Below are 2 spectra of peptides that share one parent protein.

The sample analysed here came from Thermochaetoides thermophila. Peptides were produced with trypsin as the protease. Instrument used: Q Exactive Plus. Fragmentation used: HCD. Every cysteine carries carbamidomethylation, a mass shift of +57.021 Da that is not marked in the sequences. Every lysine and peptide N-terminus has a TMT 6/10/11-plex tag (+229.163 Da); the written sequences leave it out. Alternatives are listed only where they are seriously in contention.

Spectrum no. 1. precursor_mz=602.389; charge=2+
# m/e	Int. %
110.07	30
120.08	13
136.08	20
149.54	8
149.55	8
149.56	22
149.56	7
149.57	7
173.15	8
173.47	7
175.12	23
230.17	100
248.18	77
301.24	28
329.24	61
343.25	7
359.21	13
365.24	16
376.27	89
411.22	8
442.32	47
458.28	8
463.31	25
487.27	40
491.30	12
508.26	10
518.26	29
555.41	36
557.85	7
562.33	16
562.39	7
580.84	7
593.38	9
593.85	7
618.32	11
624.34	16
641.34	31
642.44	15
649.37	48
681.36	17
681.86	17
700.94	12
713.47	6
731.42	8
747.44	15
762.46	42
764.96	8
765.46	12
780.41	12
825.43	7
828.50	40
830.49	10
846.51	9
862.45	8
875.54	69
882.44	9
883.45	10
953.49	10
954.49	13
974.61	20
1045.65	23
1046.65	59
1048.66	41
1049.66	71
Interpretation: VLLSADK
Estimated probability: 99%
Peak annotations: 230.17 (cleaved tag); 301.24 (a1); 329.24 (b1); 376.27 (y1); 442.32 (b2); 491.30 (y2); 555.41 (b3); 562.33 (y3); 593.38 (parent-H2O^2); 642.44 (b4); 649.37 (y4); 713.47 (b5); 762.46 (y5); 828.50 (b6); 875.54 (y6)

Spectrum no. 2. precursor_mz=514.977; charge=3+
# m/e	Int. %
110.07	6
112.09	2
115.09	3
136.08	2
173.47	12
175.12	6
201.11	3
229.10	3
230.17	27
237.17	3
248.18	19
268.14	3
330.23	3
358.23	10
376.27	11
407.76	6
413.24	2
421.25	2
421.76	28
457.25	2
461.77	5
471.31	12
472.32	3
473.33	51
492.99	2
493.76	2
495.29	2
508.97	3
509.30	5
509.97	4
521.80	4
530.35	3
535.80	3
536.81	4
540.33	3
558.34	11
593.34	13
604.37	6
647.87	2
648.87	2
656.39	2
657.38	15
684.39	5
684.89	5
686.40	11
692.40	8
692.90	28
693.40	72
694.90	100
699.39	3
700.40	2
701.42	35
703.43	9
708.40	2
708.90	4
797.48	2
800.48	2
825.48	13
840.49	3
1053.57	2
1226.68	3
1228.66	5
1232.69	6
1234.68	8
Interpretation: QLSQRPMPK
Estimated probability: 99%
Peak annotations: 112.09 (R-NH3 immonium); 230.17 (cleaved tag); 237.17 (y2^2); 330.23 (a1); 358.23 (b1); 376.27 (y1); 413.24 (b5-NH3^2); 421.76 (b5^2); 461.77 (b6-NH3^2); 471.31 (b2); 473.33 (y2); 508.97 (parent-H2O^3); 509.30 (parent-NH3^3); 530.35 (a3); 535.80 (b7^2); 536.81 (y7^2); 540.33 (b3-H2O); 558.34 (b3); 604.37 (y3); 684.39 (y4-NH3); 686.40 (b4); 701.42 (y4); 825.48 (b5-NH3); 840.49 (y5-NH3); 1053.57 (b7-NH3)

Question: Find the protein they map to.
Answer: tRNA methyltransferase-like protein (CTHT_0067060, G0SGP2, Chaetomium thermophilum).

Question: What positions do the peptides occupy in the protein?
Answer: QLSQRPMPK (142-150), VLLSADK (163-169).

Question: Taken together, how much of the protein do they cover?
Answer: Coverage = 16/505 residues = 3%.